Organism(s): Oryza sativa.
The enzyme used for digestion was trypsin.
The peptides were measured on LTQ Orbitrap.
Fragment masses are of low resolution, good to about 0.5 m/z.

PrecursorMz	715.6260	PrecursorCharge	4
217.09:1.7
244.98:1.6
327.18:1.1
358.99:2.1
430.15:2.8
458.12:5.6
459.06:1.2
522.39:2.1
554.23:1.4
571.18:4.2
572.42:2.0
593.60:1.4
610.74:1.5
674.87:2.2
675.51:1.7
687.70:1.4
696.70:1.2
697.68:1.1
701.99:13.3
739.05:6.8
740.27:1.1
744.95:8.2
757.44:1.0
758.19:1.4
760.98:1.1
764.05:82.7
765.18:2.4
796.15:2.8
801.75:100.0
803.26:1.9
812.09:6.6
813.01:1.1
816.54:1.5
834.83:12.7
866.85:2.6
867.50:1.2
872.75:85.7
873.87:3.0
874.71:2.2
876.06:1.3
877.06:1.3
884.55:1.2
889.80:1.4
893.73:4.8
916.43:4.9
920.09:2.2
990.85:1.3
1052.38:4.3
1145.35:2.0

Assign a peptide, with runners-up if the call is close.
IMNVIGEPIDEKGDITTNHFLPIHR (firm, 99%)

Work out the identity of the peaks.
358.99: b3, 430.15: a4, 458.12: b4, 459.06: b4 13C, 522.39: y4, 571.18: b5, 674.87: y11^2, 701.99: y18^3, 744.95: y19^3, 764.05: y20^3, 801.75: y21^3, 834.83: y22^3, 872.75: y23^3, 1145.35: y20^2